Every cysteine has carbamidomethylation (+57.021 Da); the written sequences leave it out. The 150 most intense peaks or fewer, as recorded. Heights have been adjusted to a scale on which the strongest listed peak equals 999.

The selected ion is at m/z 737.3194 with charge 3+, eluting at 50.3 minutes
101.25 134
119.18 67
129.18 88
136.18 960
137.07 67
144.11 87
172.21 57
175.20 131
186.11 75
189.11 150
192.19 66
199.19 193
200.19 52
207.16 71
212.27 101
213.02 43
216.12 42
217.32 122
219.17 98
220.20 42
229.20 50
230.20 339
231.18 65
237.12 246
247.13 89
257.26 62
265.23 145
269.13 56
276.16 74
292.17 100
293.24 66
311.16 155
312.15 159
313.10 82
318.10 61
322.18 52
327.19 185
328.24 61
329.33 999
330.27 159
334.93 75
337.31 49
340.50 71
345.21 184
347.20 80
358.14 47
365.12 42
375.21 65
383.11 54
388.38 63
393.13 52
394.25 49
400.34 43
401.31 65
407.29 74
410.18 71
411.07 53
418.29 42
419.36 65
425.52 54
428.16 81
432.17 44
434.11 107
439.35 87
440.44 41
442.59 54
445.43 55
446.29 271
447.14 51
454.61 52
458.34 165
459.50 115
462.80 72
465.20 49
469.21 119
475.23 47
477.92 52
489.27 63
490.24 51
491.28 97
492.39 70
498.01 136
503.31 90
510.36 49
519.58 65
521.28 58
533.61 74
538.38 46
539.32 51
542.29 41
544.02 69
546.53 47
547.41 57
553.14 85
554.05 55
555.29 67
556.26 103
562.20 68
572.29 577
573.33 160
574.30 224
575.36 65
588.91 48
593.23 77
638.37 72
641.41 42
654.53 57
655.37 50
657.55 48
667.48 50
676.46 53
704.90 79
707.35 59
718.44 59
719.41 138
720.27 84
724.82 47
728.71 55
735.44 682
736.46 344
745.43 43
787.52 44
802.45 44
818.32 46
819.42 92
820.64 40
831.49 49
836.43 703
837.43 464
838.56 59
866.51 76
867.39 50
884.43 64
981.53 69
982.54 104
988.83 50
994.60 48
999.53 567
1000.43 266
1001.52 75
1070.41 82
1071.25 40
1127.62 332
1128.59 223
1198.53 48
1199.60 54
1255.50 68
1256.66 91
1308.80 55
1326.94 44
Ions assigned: 136.18 (immonium Y); 175.20 (y1); 189.11 (a2); 199.19 (b2-H2O); 312.15 (y3-NH3); 327.19 (b3-H2O); 329.33 (y3); 345.21 (b3); 428.16 (b4-H2O); 446.29 (b4); 447.14 (b4 isotope); 458.34 (y4); 498.01 (b10-H2O++); 503.31 (b5); 572.29 (y5); 573.33 (y5 isotope); 574.30 (b6); 575.36 (b6 isotope); 718.44 (y6-NH3); 719.41 (b7-H2O); 720.27 (b7-H2O isotope); 836.43 (y7); 837.43 (y7 isotope); 884.43 (b8); 982.54 (y8-NH3); 999.53 (y8); 1000.43 (y8 isotope); 1127.62 (y10); 1128.59 (y10 isotope)
Sequences that fit: {"DTQTGAYM(+15.99)AGAGAYTYNEPGR": "high, 99%"}
Modifications: oxidation on M8 | Formula: C93H136N26O35S | Calculated monoisotopic mass: 2208.9382 Da | Backbone bonds with an ion: 12 of 20 | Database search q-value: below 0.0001 | Precursor neutral mass: 2208.936 Da

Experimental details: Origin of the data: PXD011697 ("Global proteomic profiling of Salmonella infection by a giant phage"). Recorded for this sample: organism: Salmonella enterica serovar Typhimurium; material: cells; medium: M9CA medium with glucose. Peptides were generated by digestion with trypsin. Source instrument: Orbitrap Fusion Lumos. Expect fragment mass errors of up to 0.5 m/z.